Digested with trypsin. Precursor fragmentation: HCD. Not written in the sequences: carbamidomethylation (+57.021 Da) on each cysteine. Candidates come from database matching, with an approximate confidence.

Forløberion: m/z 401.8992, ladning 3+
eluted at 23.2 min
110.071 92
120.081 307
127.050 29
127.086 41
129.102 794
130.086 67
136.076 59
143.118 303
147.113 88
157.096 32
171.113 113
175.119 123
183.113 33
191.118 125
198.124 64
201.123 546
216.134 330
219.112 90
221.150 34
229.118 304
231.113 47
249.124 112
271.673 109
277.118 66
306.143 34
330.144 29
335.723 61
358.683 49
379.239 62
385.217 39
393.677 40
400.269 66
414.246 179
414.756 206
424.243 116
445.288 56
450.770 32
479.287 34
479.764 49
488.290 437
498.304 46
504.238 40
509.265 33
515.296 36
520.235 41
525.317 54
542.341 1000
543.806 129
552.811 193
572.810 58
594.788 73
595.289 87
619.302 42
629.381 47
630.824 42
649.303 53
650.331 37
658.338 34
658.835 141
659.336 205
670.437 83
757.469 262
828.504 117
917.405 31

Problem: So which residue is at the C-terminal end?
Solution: K, that is, lysine.

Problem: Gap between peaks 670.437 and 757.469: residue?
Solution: It works out to 87.032, which fits serine (S) (residue mass 87.032).

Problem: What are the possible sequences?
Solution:
- VEFASKPAARK [99%]

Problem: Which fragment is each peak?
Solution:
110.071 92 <none>
120.081 307 <imm F>
127.050 29 <none>
127.086 41 <none>
129.102 794 <y1-H2O>
130.086 67 <y1-NH3>
136.076 59 <none>
143.118 303 <none>
147.113 88 <y1>
157.096 32 <none>
171.113 113 <none>
175.119 123 <none>
183.113 33 <none>
191.118 125 <internal FA-CO>
198.124 64 <internal SK-H2O>
201.123 546 <a2>
216.134 330 <internal SK>
219.112 90 <internal FA>
221.150 34 <none>
229.118 304 <b2>
231.113 47 <none>
249.124 112 <internal EF-CO>
271.673 109 <y5²⁺>
277.118 66 <internal EF>
306.143 34 <internal FAS>
330.144 29 <none>
335.723 61 <y6²⁺>
358.683 49 <none>
379.239 62 <y7²⁺>
385.217 39 <none>
393.677 40 <none>
400.269 66 <none>
414.246 179 <none>
414.756 206 <y8²⁺>
424.243 116 <none>
445.288 56 <y4>
450.770 32 <none>
479.287 34 <y9-H2O²⁺>
479.764 49 <none>
488.290 437 <y9²⁺>
498.304 46 <none>
504.238 40 <none>
509.265 33 <none>
515.296 36 <none>
520.235 41 <none>
525.317 54 <y5-NH3>
542.341 1000 <y5>
543.806 129 <y10-H2O²⁺>
552.811 193 <y10²⁺>
572.810 58 <none>
594.788 73 <none>
595.289 87 <none>
619.302 42 <none>
629.381 47 <none>
630.824 42 <none>
649.303 53 <none>
650.331 37 <none>
658.338 34 <none>
658.835 141 <none>
659.336 205 <none>
670.437 83 <y6>
757.469 262 <y7>
828.504 117 <y8>
917.405 31 <none>

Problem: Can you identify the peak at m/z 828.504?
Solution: m/z 828.504 is assigned as y8, that is, the last 8 residues (ASKPAARK), charge 1+.

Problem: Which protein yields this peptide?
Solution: Splicing factor, proline- and glutamine-rich (SFPQ, P23246, Homo sapiens), residues 416 to 426 (not unique: other genes encoding it, 1).

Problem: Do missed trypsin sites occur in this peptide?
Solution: The chain stayed uncut after R10, which makes 1.

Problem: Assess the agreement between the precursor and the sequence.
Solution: The m/z calculates to 401.8997, so the error is -1.1 ppm.